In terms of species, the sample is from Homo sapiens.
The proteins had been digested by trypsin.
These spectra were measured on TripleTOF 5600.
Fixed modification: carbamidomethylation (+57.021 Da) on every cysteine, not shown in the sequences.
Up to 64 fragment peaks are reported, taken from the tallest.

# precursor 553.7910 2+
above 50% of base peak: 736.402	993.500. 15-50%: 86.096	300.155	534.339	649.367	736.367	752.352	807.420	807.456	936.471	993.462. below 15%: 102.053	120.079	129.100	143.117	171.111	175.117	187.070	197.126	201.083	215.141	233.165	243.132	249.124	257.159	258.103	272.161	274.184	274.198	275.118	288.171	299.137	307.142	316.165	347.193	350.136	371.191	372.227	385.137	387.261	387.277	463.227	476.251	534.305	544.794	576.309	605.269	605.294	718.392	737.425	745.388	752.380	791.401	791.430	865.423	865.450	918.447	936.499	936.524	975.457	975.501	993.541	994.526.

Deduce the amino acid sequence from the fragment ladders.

A neutral mass of 1105.567 Da follows from the precursor at m/z 553.7910 with charge 2+.

y ions, from the C-terminus, starting at water plus a proton (19.018):
y1 175.117: +156.099 = R
y2 274.184: +99.067 = V
y3 387.277: +113.093 = L/I
y4 534.339: +147.062 = F
y5 649.367: +115.028 = D
y6 736.402: +87.035 = S
y7 807.420: +71.018 = A
y8 936.471: +129.051 = E
y9 993.500: +57.029 = G
Remainder from the last y ion to MH+: 113.07 = L/I

In the b series, reading runs from the N-terminus and begins at a proton (1.007):
b2 171.111: +170.104 = a mass that would fit A + V, or G + L/I
b3 300.155: +129.044 = E
b4 371.191: +71.036 = A

We match the spectrum to LGEASDFIVR, calculated mass 1105.577 Da. The mass differences alone cannot distinguish L from I.

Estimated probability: 99%
Assignments:
- y1, 175.117
- y2, 274.184
- y3, 387.277
- y4, 534.339
- y5, 649.367
- y6, 736.402
- y7, 807.420
- y8, 936.471
- y9, 993.500
- b2, 171.111
- b3, 300.155
- b4, 371.191
- y2-NH3, 257.159
- y6-H2O, 718.392
- y9-H2O, 975.501
- a2, 143.117
- a3, 272.161
- prec-H2O++, 544.794
- internal GE, 187.070
- internal SDF, 350.136
- imm(L/I), 86.096
- imm(F), 120.079